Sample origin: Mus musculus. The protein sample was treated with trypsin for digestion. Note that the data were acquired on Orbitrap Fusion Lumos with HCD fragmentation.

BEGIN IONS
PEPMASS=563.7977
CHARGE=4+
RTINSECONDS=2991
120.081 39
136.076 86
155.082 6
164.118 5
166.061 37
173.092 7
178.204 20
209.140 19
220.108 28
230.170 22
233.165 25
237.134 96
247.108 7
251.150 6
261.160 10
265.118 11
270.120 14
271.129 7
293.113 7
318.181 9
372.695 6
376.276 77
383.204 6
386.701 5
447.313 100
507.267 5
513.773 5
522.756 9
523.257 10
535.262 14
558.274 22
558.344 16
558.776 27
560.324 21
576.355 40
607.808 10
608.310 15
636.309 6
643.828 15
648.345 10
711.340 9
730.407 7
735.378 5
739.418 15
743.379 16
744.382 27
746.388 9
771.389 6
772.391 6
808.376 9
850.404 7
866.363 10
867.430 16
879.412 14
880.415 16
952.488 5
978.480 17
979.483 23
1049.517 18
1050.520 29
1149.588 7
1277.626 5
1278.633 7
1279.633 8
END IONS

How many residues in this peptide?
18 residues long.

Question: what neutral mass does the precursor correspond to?
From (m/z − 1.00728) × 4 we get 2251.162 Da.

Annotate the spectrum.
136.076,immonium Y
209.140,a2
230.170,cleaved tag
237.134,b2
251.150,internal-HI
265.118,internal-EY-28
293.113,internal-EY
376.276,y1
447.313,y2
507.267,a5
522.756,b9^2
523.257,b9^2 isotope
535.262,b5
558.274,b10^2
558.344,y3-18
558.776,b10^2 isotope
576.355,y3
607.808,b11^2
648.345,internal-PNSVHI
739.418,y4
771.389,b7

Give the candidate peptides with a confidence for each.
VHPNSVHIC[Carbamidomethyl]AVAVEYEAK[TMT6plex]
Certainty: firm, 99%
Alternative assignments: none in contention

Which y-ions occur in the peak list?
y1, y2, y3 and y4.

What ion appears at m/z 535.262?
At m/z 535.262: b5, corresponding to the first 5 residues (VHPNS), charge 1+.

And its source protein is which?
NADPH--cytochrome P450 reductase (Por, P37040), residues 464 to 481.